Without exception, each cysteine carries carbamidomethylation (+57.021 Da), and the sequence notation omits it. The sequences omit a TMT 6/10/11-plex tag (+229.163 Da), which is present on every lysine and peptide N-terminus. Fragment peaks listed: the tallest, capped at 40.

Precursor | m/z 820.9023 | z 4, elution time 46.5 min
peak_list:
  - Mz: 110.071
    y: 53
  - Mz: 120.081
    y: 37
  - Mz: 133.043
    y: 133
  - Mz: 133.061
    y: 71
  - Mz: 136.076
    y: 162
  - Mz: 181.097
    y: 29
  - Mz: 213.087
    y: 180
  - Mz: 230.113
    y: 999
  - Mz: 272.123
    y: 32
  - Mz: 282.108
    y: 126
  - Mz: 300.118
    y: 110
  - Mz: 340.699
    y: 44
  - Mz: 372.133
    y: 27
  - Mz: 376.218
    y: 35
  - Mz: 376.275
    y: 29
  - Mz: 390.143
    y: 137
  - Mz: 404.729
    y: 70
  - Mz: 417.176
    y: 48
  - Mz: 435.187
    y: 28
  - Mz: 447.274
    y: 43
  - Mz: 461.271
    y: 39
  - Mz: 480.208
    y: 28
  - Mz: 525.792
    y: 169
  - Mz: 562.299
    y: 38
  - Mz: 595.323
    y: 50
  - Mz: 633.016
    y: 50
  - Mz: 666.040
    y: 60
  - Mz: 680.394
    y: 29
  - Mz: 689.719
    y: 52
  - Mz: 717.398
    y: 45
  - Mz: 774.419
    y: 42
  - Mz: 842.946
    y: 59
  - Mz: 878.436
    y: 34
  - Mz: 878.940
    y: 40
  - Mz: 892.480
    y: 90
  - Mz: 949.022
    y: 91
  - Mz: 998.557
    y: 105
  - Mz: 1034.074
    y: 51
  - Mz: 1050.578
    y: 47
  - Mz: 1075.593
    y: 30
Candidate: ALEHAGIEPGELTHVLVATCTPDSYCPN (very strong, 99%)
Mods: only the fixed ones; Error: +1.8 ppm; Bond coverage: 14 of 27; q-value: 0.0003; Source protein: Beta-ketoacyl-[acyl-carrier-protein] synthase III (fabH, A0ABX6NDF6); Protein positions: 66-93; Protein's organism: Oceanidesulfovibrio marinus; Stretches of unproven order: A1-H4, P9-T13, T19-Y25
Peak annotations:
* 133.061 = y1
* 230.113 = y2
* 390.143 = y3
* 680.394 = b4
* 340.699 = b4^2
* 376.218 = b5^2
* 404.729 = b6^2
* 461.271 = b7^2
* 1050.578 = b8
* 525.792 = b8^2
* 774.419 = b13^2
* 842.946 = b14^2
* 562.299 = b14^3
* 892.480 = b15^2
* 595.323 = b15^3
* 949.022 = b16^2
* 633.016 = b16^3
* 998.557 = b17^2
* 666.040 = b17^3
* 1034.074 = b18^2
* 689.719 = b18^3
* 213.087 = y2-NH3
* 372.133 = y3-H2O
* 1075.593 = b19-H2O^2
* 282.108 = int PDS-H2O
* 300.118 = int PDS
* 110.071 = imm. H
* 133.043 = imm. C(cam)
* 136.076 = imm. Y

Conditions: The sample was sourced from Oceanidesulfovibrio marinus. Experimental condition: run type: fraction series; strain: CS1; material: cells. The protein sample was treated with trypsin for digestion. Fragment spectra were generated by HCD and measured on Q Exactive Plus.